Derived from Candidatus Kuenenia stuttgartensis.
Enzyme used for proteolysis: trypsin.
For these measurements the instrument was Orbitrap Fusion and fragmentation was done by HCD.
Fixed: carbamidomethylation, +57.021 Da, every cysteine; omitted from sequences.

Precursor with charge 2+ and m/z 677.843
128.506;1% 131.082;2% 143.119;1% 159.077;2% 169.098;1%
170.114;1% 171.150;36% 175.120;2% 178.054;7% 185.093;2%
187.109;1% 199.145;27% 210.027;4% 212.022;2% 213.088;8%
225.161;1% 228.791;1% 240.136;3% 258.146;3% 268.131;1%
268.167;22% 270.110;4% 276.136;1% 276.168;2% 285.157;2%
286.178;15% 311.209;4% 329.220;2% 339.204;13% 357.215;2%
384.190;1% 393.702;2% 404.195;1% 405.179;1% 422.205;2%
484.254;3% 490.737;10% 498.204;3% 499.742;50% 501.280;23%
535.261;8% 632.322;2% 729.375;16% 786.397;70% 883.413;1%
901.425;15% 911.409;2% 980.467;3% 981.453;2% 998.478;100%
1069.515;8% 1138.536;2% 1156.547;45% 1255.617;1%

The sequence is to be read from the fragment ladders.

Precursor (2+) at m/z 677.843: neutral mass 1353.671 Da.

Take water plus a proton (19.018) as the start and read the y series from the C-terminus:
y1 175.120: +156.102 = R
y2 276.168: +101.048 = T
y4 501.280: +225.112 = tentatively P + Q, order unknown
y5 632.322: +131.042 = M
y6 729.375: +97.053 = P
y7 786.397: +57.022 = G
y8 901.425: +115.028 = D
y9 998.478: +97.053 = P
y10 1069.515: +71.037 = A
y11 1156.547: +87.032 = S
y12 1255.617: +99.070 = V
From the end of the y ladder to the whole peptide (MH+): 99.06 = V

The b series goes from the N-terminus, and its starting value is a proton (1.007):
b2 199.145: +198.138 = perhaps V + V
b3 286.178: +87.033 = S
b4 357.215: +71.037 = A

Putting the steps together: VVSAPDGPM[225.112 Da]TR. This is not a full sequence.

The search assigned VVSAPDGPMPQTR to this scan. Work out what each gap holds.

PQ weighs 225.111, for the gap of 225.112.
Its calculated mass is 1353.671 Da, and the precursor gives 1353.671.

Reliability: 0.99
Annotation:
| m/z | ion |
|---|---|
| 131.082 | internal-SA-CO |
| 159.077 | internal-SA |
| 169.098 | internal-AP |
| 171.150 | a2+ |
| 175.120 | y1+ |
| 185.093 | internal-PD-CO |
| 187.109 | internal-VS |
| 199.145 | b2+ |
| 213.088 | internal-PD |
| 240.136 | internal-VSA-H2O |
| 258.146 | internal-VSA |
| 268.167 | b3-H2O+ |
| 270.110 | internal-PDG |
| 276.168 | y2+ |
| 286.178 | b3+ |
| 329.220 | a4+ |
| 339.204 | b4-H2O+ |
| 357.215 | b4+ |
| 393.702 | y7++ |
| 484.254 | y4-NH3+ |
| 490.737 | y9-H2O++ |
| 498.204 | internal-PDGPM |
| 499.742 | y9++ |
| 501.280 | y4+ |
| 535.261 | y10++ |
| 632.322 | y5+ |
| 729.375 | y6+ |
| 786.397 | y7+ |
| 883.413 | y8-H2O+ |
| 901.425 | y8+ |
| 980.467 | y9-H2O+ |
| 981.453 | y9-NH3+ |
| 998.478 | y9+ |
| 1069.515 | y10+ |
| 1138.536 | y11-H2O+ |
| 1156.547 | y11+ |
| 1255.617 | y12+ |